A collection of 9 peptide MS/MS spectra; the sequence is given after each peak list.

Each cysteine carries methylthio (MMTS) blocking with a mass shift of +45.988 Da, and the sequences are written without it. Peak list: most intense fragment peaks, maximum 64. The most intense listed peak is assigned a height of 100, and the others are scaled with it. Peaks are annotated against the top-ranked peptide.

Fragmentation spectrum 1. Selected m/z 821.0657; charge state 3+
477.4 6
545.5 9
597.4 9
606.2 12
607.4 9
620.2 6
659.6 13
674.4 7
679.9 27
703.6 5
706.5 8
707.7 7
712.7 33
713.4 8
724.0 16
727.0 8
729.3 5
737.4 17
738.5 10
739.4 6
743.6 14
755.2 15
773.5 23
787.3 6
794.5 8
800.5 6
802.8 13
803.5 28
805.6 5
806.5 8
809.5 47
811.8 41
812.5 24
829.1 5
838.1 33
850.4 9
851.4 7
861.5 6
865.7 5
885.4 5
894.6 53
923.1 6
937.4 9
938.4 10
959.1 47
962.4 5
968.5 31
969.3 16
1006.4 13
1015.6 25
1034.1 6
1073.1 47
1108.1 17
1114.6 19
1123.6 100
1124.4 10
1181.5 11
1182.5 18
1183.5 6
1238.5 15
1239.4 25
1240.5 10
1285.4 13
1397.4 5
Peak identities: 597.4 y5 | 712.7 y6 | 962.4 y8 | 659.6 y12++ | 724.0 y13++ | 773.5 y14++ | 838.1 y15++ | 894.6 y16++ | 959.1 y17++ | 1073.1 y19++ | 1123.6 y20++ | 674.4 b6 | 787.3 b7 | 968.5 b18++ | 1114.6 y20-H2O++ | 1015.6 y18++ or b9
Putative peptide: SQTDLELEVENLGAHLN(deam)AYTSR
Conf.: 85%
Next best: SQTDLELEVEN(deam)LGAHLNAYTSR (confidence 10%)
Chemical formula: C104H165N29O40
Matched intensity: 44%
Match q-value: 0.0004

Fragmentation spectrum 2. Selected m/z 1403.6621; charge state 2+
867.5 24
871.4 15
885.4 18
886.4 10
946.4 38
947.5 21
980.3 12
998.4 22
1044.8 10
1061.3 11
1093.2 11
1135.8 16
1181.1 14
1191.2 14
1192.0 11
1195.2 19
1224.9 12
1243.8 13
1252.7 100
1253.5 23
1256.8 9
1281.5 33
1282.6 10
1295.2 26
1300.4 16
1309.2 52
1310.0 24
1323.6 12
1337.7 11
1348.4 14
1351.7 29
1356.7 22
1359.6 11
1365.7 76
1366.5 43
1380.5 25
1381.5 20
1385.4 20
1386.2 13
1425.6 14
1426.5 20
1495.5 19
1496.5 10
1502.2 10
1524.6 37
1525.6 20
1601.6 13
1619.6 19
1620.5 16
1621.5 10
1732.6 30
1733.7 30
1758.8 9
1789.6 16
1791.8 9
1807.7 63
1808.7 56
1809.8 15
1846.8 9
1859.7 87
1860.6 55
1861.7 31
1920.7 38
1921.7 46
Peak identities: 946.4 y9 | 1061.3 y10 | 1281.5 y12 | 1380.5 y13 | 1495.5 y14 | 1807.7 y17 | 1920.7 y18 | 1337.7 y24++ | 885.4 b7 | 998.4 b8 | 1425.6 b12 | 1524.6 b13 | 1859.7 b16 | 1252.7 b22++ | 1309.2 b23++ | 1365.7 b24++ | 1789.6 y17-H2O | 980.3 b8-H2O | 886.4 b7 M+1 | 947.5 y9 M+1 | 1381.5 y13 M+1 | 1496.5 y14 M+1 | 1525.6 b13 M+1 | 1808.7 y17 M+1 | 1860.6 b16 M+1 | 1921.7 y18 M+1
Putative peptide: MYIQFSDLPSKDVGYDGSTFHDLLG isolated at M+1
Conf.: 99%
Next best: n/a
Chemical formula: C127H185N29O41S
Matched intensity: 58%
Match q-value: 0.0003

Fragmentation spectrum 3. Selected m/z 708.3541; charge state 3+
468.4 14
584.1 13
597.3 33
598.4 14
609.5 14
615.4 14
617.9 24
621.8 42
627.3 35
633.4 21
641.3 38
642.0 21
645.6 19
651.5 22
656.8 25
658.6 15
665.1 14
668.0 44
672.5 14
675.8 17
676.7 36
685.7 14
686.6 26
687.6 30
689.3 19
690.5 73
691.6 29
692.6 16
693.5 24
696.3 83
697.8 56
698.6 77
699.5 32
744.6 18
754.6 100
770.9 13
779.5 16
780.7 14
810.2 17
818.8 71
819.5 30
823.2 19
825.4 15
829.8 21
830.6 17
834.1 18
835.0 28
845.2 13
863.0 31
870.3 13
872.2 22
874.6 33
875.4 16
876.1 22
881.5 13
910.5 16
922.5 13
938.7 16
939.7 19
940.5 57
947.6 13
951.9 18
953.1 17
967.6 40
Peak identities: 609.5 y5 | 825.4 y7 | 641.3 y11++ | 697.8 y12++ | 754.6 y13++ | 818.8 y14++ | 940.5 y16++ | 584.1 y10++ or b10-H2O++
Putative peptide: ELDQELLDIDLTDPDLHK isolated at M+1
Conf.: 99%
Next best: n/a
Chemical formula: C92H148N22O35
Matched intensity: 21%
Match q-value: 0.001

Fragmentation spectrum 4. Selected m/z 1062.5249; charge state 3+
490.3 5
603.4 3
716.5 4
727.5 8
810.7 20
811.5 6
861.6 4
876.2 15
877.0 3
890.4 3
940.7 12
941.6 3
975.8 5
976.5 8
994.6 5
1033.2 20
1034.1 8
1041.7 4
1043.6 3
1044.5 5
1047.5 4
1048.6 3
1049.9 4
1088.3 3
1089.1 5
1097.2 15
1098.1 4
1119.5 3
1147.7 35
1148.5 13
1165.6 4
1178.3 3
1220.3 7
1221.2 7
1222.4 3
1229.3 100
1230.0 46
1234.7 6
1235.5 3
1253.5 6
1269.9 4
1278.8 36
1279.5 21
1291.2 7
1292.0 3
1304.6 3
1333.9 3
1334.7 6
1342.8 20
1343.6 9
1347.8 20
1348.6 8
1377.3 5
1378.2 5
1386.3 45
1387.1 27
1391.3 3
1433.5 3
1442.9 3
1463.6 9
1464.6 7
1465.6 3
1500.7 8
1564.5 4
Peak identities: 490.3 y4 | 603.4 y5 | 716.5 y6 | 1047.5 y9 | 1253.5 y11 | 1463.6 y13 | 810.7 y14++ | 876.2 y15++ | 940.7 y16++ | 1033.2 y18++ | 1097.2 y19++ | 1147.7 y20++ | 1229.3 y21++ | 1278.8 y22++ | 1342.8 y23++ | 1386.3 y24++ | 1442.9 y25++ | 727.5 b7 | 890.4 b8 | 1119.5 b10 | 1304.6 b12 | 1234.7 b22++ | 1291.2 b23++ | 1347.8 b24++ | 1391.3 b25++ | 1048.6 y9 M+1 | 1464.6 y13 M+1
Putative peptide: IADISQVYTQNAEMRPLGCSMILISIDR isolated at M+2
Conf.: 99%
Next best: n/a
Chemical formula: C135H227N37O43S4
Matched intensity: 61%
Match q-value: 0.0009

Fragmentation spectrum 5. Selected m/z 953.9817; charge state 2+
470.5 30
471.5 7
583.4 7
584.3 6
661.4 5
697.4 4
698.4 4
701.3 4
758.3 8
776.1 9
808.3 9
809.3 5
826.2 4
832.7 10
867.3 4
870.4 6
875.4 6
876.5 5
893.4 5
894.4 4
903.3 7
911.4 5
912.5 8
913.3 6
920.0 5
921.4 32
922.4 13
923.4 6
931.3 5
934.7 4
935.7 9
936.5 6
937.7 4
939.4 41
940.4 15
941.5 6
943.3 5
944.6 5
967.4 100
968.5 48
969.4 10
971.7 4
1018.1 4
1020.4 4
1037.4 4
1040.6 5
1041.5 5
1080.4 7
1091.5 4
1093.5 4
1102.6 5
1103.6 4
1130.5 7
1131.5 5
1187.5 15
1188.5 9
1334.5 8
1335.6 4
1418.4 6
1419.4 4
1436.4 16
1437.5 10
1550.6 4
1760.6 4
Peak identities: 470.5 y4 | 583.4 y5 | 698.4 y6 | 870.4 y8 | 967.4 y9 | 1130.5 y10 | 1187.5 y11 | 1334.5 y12 | 1550.6 y14 | 832.7 y15++ | 939.4 b8 | 1093.5 b10 | 1436.4 b13 | 701.3 b6-H2O | 758.3 b7-H2O | 921.4 b8-H2O | 1418.4 b13-H2O | 911.4 a8 | 776.1 b7 or y14++ | 944.6 p-H2O++ | 471.5 y4 M+1 | 922.4 b8-H2O M+1 | 940.4 b8 M+1 | 968.5 y9 M+1 | 1131.5 y10 M+1 | 1188.5 y11 M+1 | 1335.6 y12 M+1 | 1419.4 b13-H2O M+1 | 1437.5 b13 M+1
Putative peptide: ELLSEM(ox)GYPGDDIPIIK isolated at M+1
Conf.: 99%
Next best: n/a
Chemical formula: C85H136N18O29S
Matched intensity: 70%
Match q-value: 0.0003

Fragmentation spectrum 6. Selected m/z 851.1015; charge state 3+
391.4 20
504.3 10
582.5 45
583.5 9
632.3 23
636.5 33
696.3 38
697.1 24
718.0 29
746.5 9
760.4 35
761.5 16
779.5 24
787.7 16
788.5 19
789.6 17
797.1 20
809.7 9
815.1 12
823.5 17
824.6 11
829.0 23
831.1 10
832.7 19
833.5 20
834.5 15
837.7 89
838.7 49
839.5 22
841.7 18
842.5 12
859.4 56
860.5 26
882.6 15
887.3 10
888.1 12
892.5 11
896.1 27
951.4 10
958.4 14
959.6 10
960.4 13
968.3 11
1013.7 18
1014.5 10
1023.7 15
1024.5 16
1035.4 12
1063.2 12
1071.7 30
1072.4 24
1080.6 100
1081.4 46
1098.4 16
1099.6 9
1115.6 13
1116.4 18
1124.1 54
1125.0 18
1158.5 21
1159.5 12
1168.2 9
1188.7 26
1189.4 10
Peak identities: 504.3 y4 | 632.3 y5 | 760.4 y6 | 859.4 y7 | 958.4 y8 | 1116.4 y10 | 636.5 b11++ | 718.0 b12++ | 746.5 b13++ | 797.1 b14++ | 896.1 b16++ | 1080.6 b19++ | 1124.1 b20++ | 1188.7 b21++ | 837.7 b15-H2O++ | 761.5 y6 M+1 | 860.5 y7 M+1 | 959.6 y8 M+1
Putative peptide: GMQELREELNAYGTVVQQLSER isolated at M+1
Conf.: 98%
Next best: n/a
Chemical formula: C107H176N32O38S
Matched intensity: 42%
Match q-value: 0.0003

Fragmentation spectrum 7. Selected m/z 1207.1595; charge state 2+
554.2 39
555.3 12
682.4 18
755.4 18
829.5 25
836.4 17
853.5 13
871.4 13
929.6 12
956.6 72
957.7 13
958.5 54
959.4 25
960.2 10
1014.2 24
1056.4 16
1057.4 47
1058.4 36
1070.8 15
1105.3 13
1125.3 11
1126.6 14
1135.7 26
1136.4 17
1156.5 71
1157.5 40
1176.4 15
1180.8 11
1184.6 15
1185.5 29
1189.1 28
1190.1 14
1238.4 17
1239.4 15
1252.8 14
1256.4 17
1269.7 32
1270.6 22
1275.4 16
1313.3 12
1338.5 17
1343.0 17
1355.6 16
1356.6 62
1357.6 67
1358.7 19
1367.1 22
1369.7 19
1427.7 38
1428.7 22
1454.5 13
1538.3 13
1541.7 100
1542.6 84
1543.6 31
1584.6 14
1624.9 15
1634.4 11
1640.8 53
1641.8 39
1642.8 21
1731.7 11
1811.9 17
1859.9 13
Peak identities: 554.2 y5 | 682.4 y6 | 829.5 y7 | 958.5 y8 | 1057.4 y9 | 1156.5 y10 | 1269.7 y11 | 1356.6 y12 | 1427.7 y13 | 1541.7 y14 | 1640.8 y15 | 956.6 y18++ | 1014.2 y19++ | 1070.8 y20++ | 871.4 b9 | 1056.4 b11 | 1256.4 b13 | 1355.6 b14 | 1454.5 b15 | 755.4 b8-NH3 | 853.5 b9-H2O | 1238.4 b13-H2O | 1338.5 b14-NH3 or y12-H2O | 555.3 y5 M+1 | 959.4 y8 M+1 | 1058.4 y9 M+1 | 1157.5 y10 M+1 | 1239.4 b13-H2O M+1 | 1270.6 y11 M+1 | 1428.7 y13 M+1 | 1542.6 y14 M+1 | 1641.8 y15 M+1
Putative peptide: ANSIDTGLVNASIVVEFKPNVPK isolated at M+1
Conf.: 98%
Next best: n/a
Chemical formula: C108H178N28O34
Matched intensity: 65%
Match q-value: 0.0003

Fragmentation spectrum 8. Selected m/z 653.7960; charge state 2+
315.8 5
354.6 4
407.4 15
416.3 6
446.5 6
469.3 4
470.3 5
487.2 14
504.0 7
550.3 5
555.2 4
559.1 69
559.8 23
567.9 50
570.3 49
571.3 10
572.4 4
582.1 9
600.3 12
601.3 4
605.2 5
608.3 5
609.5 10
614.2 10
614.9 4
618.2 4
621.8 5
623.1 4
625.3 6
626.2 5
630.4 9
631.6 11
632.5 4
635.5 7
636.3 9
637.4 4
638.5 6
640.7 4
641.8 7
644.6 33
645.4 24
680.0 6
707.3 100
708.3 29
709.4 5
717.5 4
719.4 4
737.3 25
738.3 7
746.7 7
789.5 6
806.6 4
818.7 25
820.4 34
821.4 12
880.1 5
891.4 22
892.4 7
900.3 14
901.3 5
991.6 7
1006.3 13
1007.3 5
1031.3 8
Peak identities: 570.3 y4 | 707.3 y5 | 820.4 y6 | 891.4 y7 | 1006.3 y8 | 567.9 y9++ | 625.3 y10++ | 416.3 b4 | 487.2 b5 | 600.3 b6 | 737.3 b7 | 900.3 b8 | 1031.3 b9 | 719.4 b7-H2O | 644.6 p-H2O++ | 571.3 y4 M+1 | 601.3 b6 M+1 | 708.3 y5 M+1 | 738.3 b7 M+1 | 821.4 y6 M+1 | 892.4 y7 M+1 | 901.3 b8 M+1 | 1007.3 y8 M+1
Putative peptide: GDQDAIHYMTR
Conf.: 99%
Next best: n/a
Chemical formula: C54H83N17O19S
Matched intensity: 56%
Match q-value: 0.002

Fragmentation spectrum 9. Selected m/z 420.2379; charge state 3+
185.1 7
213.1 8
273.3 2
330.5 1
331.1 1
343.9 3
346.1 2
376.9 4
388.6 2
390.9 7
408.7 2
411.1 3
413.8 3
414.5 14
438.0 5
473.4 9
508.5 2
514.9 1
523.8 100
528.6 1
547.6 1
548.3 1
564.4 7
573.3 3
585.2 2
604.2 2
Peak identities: 438.0 y7++ | 473.4 y8++ | 523.8 y9++ | 573.3 y10++ | 213.1 b2 | 564.4 y10-H2O++ | 185.1 a2
Putative peptide: LVTAVN(deam)DIEKR
Conf.: 90%
Next best: n/a
Chemical formula: C54H95N15O19
Matched intensity: 71%
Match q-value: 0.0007

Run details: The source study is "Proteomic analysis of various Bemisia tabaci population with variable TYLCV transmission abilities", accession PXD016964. Species: Bemisia tabaci. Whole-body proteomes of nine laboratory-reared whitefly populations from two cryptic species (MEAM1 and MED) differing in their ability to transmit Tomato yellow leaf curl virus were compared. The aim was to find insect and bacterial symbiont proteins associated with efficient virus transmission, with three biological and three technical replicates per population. Adults ground in liquid nitrogen, TCA-acetone precipitation, urea solubilisation, DTT reduction, MMTS blocking, trypsin digestion, SPE desalting; nanoLC C18 on LTQ Orbitrap Velos, top-10 DDA, triplicate injections with blanks. Conditions of this sample: material: whole adult insects; medium: cotton seedlings. Proteolysis was carried out with trypsin. Spectrometer: LTQ Orbitrap Velos. Fragment masses are of low resolution, good to about 0.5 m/z.